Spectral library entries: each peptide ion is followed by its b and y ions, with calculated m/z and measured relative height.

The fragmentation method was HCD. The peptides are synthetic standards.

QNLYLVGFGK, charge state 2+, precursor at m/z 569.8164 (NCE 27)
147.113  0.07 = y(1);
204.134  0.29 = y(2);
243.109  0.31 = b(2);
351.203  0.12 = y(3);
356.193  0.19 = b(3);
392.224  0.03 = y(7)^2;
408.224  1.00 = y(4);
448.766  0.03 = y(8)^2;
507.293  0.74 = y(5);
519.256  0.03 = b(4);
620.377  0.90 = y(6);
783.440  0.66 = y(7);
896.524  0.33 = y(8);
1010.567  0.09 = y(9)

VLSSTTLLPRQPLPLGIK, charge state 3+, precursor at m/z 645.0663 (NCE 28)
147.113  1.00 = y(1);
213.160  0.77 = b(2);
300.192  0.03 = b(3);
317.218  0.02 = y(3);
527.355  0.05 = y(5);
559.856  0.06 = y(10)^2;
616.398  0.05 = y(11)^2;
640.439  0.17 = y(6);
672.940  0.04 = y(12)^2;
723.464  0.08 = y(13)^2;
737.492  0.15 = y(7);
773.988  0.08 = y(14)^2;
815.487  0.50 = b(8);
817.504  0.14 = y(15)^2;
861.020  1.00 = y(16)^2;
917.562  0.11 = y(17)^2;
1068.641  0.14 = b(10);
1118.704  0.05 = y(10)

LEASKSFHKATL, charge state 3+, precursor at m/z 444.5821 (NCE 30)
132.102  0.13 = y(1);
233.150  0.21 = y(2);
243.134  0.36 = b(2);
285.174  0.02 = y(5)^2;
304.187  0.03 = y(3);
314.171  0.02 = b(3);
358.708  0.02 = y(6)^2;
402.224  0.03 = y(7)^2;
432.282  0.15 = y(4);
466.272  0.15 = y(8)^2;
509.788  0.22 = y(9)^2;
514.780  0.03 = b(9)^2;
545.306  1.00 = y(10)^2;
550.298  0.04 = b(10)^2;
569.341  0.12 = y(5);
600.822  0.44 = b(11)^2;
609.828  0.60 = y(11)^2;
616.330  0.04 = b(6);
716.409  0.07 = y(6);
803.441  0.17 = y(7);
931.536  0.03 = y(8);
1018.568  0.03 = y(9)

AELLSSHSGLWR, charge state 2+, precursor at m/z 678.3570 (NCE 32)
175.119  0.10 = y(1);
201.087  0.67 = b(2);
314.171  0.52 = b(3);
361.198  0.06 = y(2);
378.201  0.08 = y(6)^2;
413.209  0.01 = b(8)^2;
421.717  0.08 = y(7)^2;
427.255  0.05 = b(4);
465.233  0.21 = y(8)^2;
474.282  0.03 = y(3);
514.287  0.02 = b(5);
521.775  0.24 = y(9)^2;
531.304  0.13 = y(4);
578.317  0.26 = y(10)^2;
601.319  0.01 = b(6);
618.336  0.30 = y(5);
642.838  0.04 = y(11)^2;
738.378  0.04 = b(7);
755.395  0.28 = y(6);
825.410  0.06 = b(8);
842.427  0.35 = y(7);
929.459  1.00 = y(8);
995.516  0.02 = b(10);
1042.543  0.38 = y(9);
1155.627  0.15 = y(10)

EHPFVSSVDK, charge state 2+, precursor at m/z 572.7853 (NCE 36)
147.113  0.15 = y(1);
262.140  0.23 = y(2);
267.109  1.00 = b(2);
361.208  0.09 = y(3);
364.162  0.01 = b(3);
439.735  0.07 = y(8)^2;
448.240  0.15 = y(4);
508.264  0.01 = y(9)^2;
511.230  0.02 = b(4);
535.272  0.37 = y(5);
610.298  0.01 = b(5);
634.341  0.23 = y(6);
781.409  0.18 = y(7);
878.462  0.93 = y(8)

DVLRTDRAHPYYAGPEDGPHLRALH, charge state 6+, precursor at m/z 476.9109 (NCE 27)
156.077  0.79 = y(1);
215.103  0.03 = b(2);
249.486  0.03 = y(6)^3;
269.161  0.08 = y(2);
281.836  0.06 = y(7)^3;
300.844  0.43 = y(8)^3;
305.195  0.03 = y(5)^2;
339.186  0.07 = y(9)^3;
373.725  0.13 = y(6)^2;
387.876  0.03 = b(10)^3;
414.551  0.26 = y(11)^3;
422.251  0.20 = y(7)^2;
428.735  0.03 = b(7)^2;
433.558  0.22 = y(12)^3;
442.230  0.17 = b(11)^3;
450.762  0.39 = y(8)^2;
464.254  0.04 = b(8)^2;
496.299  0.06 = y(4);
496.585  0.30 = b(12)^3;
508.275  0.57 = y(9)^2;
520.264  0.38 = b(13)^3;
532.783  1.00 = b(9)^2;
539.271  0.73 = b(14)^3;
572.797  0.23 = y(10)^2;
581.310  0.08 = b(10)^2;
609.383  0.09 = y(5);
614.636  0.04 = b(16)^3;
621.323  0.08 = y(11)^2;
649.834  0.13 = y(12)^2;
662.841  0.36 = b(11)^2;
685.352  0.04 = y(13)^2;
744.373  0.24 = b(12)^2;
779.892  0.08 = b(13)^2;
808.402  0.24 = b(14)^2

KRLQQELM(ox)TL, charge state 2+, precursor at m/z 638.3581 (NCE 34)
132.102  0.12 = y(1);
233.150  0.59 = y(2);
285.203  0.12 = b(2);
327.706  0.03 = b(5)^2;
380.185  0.16 = y(3);
392.227  0.23 = b(6)^2;
398.287  0.05 = b(3);
448.769  0.47 = b(7)^2;
522.287  0.34 = b(8)^2;
526.346  0.28 = b(4);
572.811  0.12 = b(9)^2;
654.405  0.31 = b(5);
783.447  1.00 = b(6);
896.531  0.91 = b(7);
1043.567  0.42 = b(8)

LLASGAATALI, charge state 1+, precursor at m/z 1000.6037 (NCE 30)
227.175  0.33 = b(2);
245.186  0.15 = y(2);
298.213  0.44 = b(3);
385.245  0.15 = b(4);
417.271  0.04 = y(4);
442.266  0.25 = b(5);
513.303  1.00 = b(6);
584.340  0.80 = b(7);
685.388  0.95 = b(8);
756.425  0.96 = b(9);
869.509  0.27 = b(10)

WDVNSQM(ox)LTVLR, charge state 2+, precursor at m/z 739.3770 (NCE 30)
175.119  0.22 = y(1);
288.203  0.27 = y(2);
302.114  1.00 = b(2);
387.271  0.24 = y(3);
401.182  0.20 = b(3);
438.752  0.02 = y(7)^2;
482.268  0.04 = y(8)^2;
488.319  0.37 = y(4);
515.225  0.06 = b(4);
539.290  0.04 = y(9)^2;
588.824  0.08 = y(10)^2;
601.403  0.26 = y(5);
602.257  0.04 = b(5);
748.439  0.34 = y(6);
876.497  0.26 = y(7);
877.351  0.01 = b(7);
963.529  0.48 = y(8);
1077.572  0.69 = y(9);
1176.641  0.27 = y(10);
1291.667  0.20 = y(11);
1303.635  0.02 = b(11)

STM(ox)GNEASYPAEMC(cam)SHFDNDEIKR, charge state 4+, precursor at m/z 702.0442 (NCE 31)
175.119  0.25 = y(1);
189.087  0.04 = b(2);
303.214  0.06 = y(2);
336.122  0.01 = b(3);
416.298  0.06 = y(3);
507.187  0.04 = b(5);
518.757  0.03 = y(8)^2;
545.341  0.12 = y(4);
587.286  0.07 = y(9)^2;
616.938  0.46 = y(15)^3;
630.802  0.06 = y(10)^2;
636.229  0.10 = b(6);
660.367  0.03 = y(5);
707.266  0.04 = b(7);
710.817  0.13 = y(11)^2;
774.410  0.15 = y(6);
776.338  0.26 = y(12)^2;
794.299  0.04 = b(8);
840.859  0.25 = y(13)^2;
876.377  0.43 = y(14)^2;
889.437  0.16 = y(7);
924.904  1.00 = y(15)^2;
1006.435  0.06 = y(16)^2;
1036.506  0.21 = y(8);
1049.952  0.06 = y(17)^2;
1085.470  0.03 = y(18)^2;
1173.565  0.09 = y(9);
1260.597  0.09 = y(10);
1420.627  0.06 = y(11)

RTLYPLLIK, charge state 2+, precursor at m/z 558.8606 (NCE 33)
147.113  0.60 = y(1);
260.197  0.36 = y(2);
316.182  0.24 = b(5)^2;
371.240  0.04 = b(3);
372.724  0.07 = b(6)^2;
373.281  0.07 = y(3);
429.266  0.03 = b(7)^2;
534.303  0.40 = b(4);
583.418  0.05 = y(5);
744.440  0.97 = b(6);
857.524  1.00 = b(7);
960.613  0.03 = y(8);
970.608  0.25 = b(8)

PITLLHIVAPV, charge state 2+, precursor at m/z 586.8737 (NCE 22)
211.144  0.10 = b(2);
215.139  1.00 = y(2);
286.176  0.29 = y(3);
312.192  0.02 = b(3);
338.213  0.01 = b(6)^2;
385.245  0.01 = y(4);
394.755  0.02 = b(7)^2;
425.276  0.01 = b(4);
444.289  0.03 = b(8)^2;
479.808  0.14 = b(9)^2;
498.329  0.01 = y(5);
528.334  0.08 = b(10)^2;
538.360  0.02 = b(5);
635.388  0.01 = y(6);
675.419  0.03 = b(6);
748.472  0.03 = y(7);
788.503  0.04 = b(7);
887.571  0.14 = b(8);
958.608  0.35 = b(9);
962.603  0.06 = y(9)

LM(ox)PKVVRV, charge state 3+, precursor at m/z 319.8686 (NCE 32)
261.127  0.05 = b(2);
274.187  0.39 = y(2);
300.713  0.08 = y(5)^2;
349.240  0.24 = y(6)^2;
373.256  0.84 = y(3);
422.757  0.09 = y(7)^2;
472.324  1.00 = y(4);
600.419  0.63 = y(5);
697.472  0.15 = y(6)